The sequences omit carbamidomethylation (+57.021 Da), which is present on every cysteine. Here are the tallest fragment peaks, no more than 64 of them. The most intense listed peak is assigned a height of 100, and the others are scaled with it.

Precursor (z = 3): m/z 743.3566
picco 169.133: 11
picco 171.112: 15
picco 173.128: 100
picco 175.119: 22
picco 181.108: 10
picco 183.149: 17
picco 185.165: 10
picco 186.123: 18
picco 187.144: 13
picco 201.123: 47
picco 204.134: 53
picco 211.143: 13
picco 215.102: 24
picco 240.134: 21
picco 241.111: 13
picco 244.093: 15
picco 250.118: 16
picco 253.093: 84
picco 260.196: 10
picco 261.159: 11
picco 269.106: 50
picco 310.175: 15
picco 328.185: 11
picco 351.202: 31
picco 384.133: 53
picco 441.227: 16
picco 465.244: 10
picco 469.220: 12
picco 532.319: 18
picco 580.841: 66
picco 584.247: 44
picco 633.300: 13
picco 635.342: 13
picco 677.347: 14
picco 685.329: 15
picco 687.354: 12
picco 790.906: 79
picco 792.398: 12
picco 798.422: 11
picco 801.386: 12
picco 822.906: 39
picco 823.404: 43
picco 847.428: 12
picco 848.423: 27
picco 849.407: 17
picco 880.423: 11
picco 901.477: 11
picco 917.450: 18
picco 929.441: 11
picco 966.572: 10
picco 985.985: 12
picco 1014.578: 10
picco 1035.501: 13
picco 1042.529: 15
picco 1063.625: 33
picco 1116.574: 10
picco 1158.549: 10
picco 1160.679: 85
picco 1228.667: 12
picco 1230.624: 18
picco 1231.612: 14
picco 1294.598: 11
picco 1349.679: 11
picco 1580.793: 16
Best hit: SIMHDPM(+15.99)AMRPFLGYNFGK
Confidence in the match: low, 50%
Alternatives: SIMHDPMAM(+15.99)RPFLGYNFGK, low, 50%
The doubt is over which residue is modified.
Source protein: phosphoenolpyruvate carboxykinase (GTP) (DPMN_174514, A0A9D4E6I1)
Residues: 495-513
Species: Dreissena polymorpha
Fragment matches for the leading candidate: 204.134 -> y2; 351.202 -> y3; 465.244 -> y4; 685.329 -> y6; 798.422 -> y7; 1042.529 -> y9; 822.906 -> y14(2+); 880.423 -> y15(2+); 201.123 -> b2; 469.220 -> b4; 584.247 -> b5; 186.123 -> y2-H2O; 1580.793 -> y14-CH4SO; 790.906 -> y14-CH4SO(2+); 848.423 -> y15-CH4SO(2+); 173.128 -> a2; 441.227 -> a4; 384.133 -> internal MHD; 823.404 -> y14(2+)+i

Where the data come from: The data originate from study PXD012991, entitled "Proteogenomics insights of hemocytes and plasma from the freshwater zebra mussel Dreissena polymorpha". Taxon: Dreissena polymorpha. Proteolytic enzyme: trypsin. MS/MS acquired on Q Exactive.